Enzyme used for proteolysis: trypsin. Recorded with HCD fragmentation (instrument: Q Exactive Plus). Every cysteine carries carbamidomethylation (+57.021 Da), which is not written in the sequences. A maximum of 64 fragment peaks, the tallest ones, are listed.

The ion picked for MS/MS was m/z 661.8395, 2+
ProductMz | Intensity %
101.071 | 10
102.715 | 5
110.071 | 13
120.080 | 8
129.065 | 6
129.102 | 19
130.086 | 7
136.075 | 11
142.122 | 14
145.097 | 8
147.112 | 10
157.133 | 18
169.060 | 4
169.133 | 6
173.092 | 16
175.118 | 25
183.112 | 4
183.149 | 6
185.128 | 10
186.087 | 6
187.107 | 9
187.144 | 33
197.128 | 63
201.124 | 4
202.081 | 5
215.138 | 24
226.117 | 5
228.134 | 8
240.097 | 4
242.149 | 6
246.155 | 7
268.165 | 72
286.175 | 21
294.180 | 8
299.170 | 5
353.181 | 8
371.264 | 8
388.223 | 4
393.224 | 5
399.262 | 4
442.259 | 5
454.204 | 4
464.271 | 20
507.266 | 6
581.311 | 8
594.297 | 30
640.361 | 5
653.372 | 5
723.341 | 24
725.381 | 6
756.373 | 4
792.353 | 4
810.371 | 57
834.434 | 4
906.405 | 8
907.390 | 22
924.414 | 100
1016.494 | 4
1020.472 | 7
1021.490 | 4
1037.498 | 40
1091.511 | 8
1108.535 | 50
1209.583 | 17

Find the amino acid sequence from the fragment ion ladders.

Neutral mass 1321.664 Da (precursor m/z 661.8395, 2+).

y ladder, read from the C-terminal end, beginning with water plus a proton (19.018):
y1 175.118: +156.100 = R
y2 246.155: +71.037 = A
y3 393.224: +147.069 = F
y4 507.266: +114.042 = N
y5 594.297: +87.031 = S
y6 723.341: +129.044 = E
y7 810.371: +87.030 = S
y8 924.414: +114.043 = N
y9 1037.498: +113.084 = L/I
y10 1108.535: +71.037 = A
y11 1209.583: +101.048 = T
MH+ exceeds the last y ion by 113.09, corresponding to L/I

The b series is read from the N-terminus and starts from a proton (1.007):
b2 215.138: +214.131 = maybe L/I + T; order not shown
b3 286.175: +71.037 = A
b4 399.262: +113.087 = L/I

The peptide matched here is ITALNSESNFAR; its mass is calculated as 1321.663 Da. The ladders do not distinguish L from I.

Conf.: 99%
Fragment matches:
y1: 175.118
y2: 246.155
y3: 393.224
y4: 507.266
y5: 594.297
y6: 723.341
y7: 810.371
y8: 924.414
y9: 1037.498
y10: 1108.535
y11: 1209.583
b2: 215.138
b3: 286.175
b4: 399.262
y8-H2O: 906.405
y8-NH3: 907.390
y9-NH3: 1020.472
y10-NH3: 1091.511
b2-H2O: 197.128
b3-H2O: 268.165
a2: 187.144
a4: 371.264
int TA-CO: 145.097
int AL-CO: 157.133
int TA: 173.092
int AL: 185.128
int NS: 202.081
int LN: 228.134
int ALN: 299.170
immonium F: 120.080